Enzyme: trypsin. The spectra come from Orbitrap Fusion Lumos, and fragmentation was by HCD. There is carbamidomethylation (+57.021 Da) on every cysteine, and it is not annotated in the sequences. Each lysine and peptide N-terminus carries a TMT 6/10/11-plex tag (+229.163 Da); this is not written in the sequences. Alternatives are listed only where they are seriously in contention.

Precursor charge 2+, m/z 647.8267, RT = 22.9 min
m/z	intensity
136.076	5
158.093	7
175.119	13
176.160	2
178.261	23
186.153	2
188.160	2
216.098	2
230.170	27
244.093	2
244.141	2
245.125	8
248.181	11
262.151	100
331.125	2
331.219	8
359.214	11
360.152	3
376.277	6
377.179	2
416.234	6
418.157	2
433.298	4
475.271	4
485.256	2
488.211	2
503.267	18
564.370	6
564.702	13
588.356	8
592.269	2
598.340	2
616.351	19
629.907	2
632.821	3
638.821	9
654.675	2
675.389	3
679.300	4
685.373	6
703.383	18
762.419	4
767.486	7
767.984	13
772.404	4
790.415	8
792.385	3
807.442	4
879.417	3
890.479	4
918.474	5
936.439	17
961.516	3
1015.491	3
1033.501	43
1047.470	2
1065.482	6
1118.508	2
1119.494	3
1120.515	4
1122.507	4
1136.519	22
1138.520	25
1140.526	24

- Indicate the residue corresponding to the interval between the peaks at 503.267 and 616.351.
  For a gap of 113.084, the match is leucine or isoleucine (L/I), with residue mass 113.084.

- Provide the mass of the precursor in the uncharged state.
  A neutral mass of 1293.639 Da follows from (m/z − 1.00728) × 2.

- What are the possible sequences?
  1. EGSLSSQDSR, 0.99

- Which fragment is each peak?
  * 175.119 = y(1)
* 262.151 = y(2)
* 377.179 = y(3)
* 592.269 = y(5)
* 679.300 = y(6)
* 792.385 = y(7)
* 879.417 = y(8)
* 936.439 = y(9)
* 359.214 = b(1)
* 416.234 = b(2)
* 503.267 = b(3)
* 616.351 = b(4)
* 703.383 = b(5)
* 790.415 = b(6)
* 918.474 = b(7)
* 1033.501 = b(8)
* 158.093 = y(1)-NH3
* 244.141 = y(2)-H2O
* 245.125 = y(2)-NH3
* 360.152 = y(3)-NH3
* 488.211 = y(4)-NH3
* 485.256 = b(3)-H2O
* 598.340 = b(4)-H2O
* 685.373 = b(5)-H2O
* 772.404 = b(6)-H2O
* 1015.491 = b(8)-H2O
* 331.219 = a(1)
* 475.271 = a(3)
* 588.356 = a(4)
* 675.389 = a(5)
* 762.419 = a(6)
* 890.479 = a(7)
* 638.821 = p-H2O²⁺
* 216.098 = internal SQ
* 244.093 = internal QD
* 331.125 = internal SQD
* 418.157 = internal SSQD
* 230.170 = cleaved tag